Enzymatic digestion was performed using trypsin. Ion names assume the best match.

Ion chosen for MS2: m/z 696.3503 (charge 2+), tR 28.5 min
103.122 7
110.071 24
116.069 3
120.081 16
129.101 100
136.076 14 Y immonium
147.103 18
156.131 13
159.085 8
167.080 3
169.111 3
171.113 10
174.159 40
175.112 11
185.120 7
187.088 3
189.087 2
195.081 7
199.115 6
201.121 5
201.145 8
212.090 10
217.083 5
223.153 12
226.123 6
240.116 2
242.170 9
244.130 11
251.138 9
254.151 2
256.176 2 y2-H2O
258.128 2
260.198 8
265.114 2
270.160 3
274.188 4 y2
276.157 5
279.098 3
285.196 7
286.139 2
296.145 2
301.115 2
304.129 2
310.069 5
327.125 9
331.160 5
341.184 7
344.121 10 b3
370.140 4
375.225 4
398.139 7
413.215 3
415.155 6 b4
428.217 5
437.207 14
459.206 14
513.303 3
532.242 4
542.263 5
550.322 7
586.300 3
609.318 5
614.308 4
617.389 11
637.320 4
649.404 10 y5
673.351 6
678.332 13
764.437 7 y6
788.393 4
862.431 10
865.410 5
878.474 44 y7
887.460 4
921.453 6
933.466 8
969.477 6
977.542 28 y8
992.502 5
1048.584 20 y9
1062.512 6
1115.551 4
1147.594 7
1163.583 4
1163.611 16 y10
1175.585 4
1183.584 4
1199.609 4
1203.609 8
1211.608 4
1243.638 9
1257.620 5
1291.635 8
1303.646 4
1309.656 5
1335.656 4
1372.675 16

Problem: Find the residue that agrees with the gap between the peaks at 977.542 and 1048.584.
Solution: The residue mass of alanine (A) is 71.037, which matches the gap of 71.042.

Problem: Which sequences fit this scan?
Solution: NNDAVNDVIYVR - 99%

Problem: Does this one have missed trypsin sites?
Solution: No, none.

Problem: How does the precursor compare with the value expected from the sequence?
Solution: The computed m/z is 696.3493; the error is therefore +1.4 ppm.

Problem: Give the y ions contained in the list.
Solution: y2, y5, y6, y7, y8, y9 and y10.

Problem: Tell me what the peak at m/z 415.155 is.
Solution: The peak at m/z 415.155 belongs to b4, i.e. the first 4 residues (NNDA), charge 1+.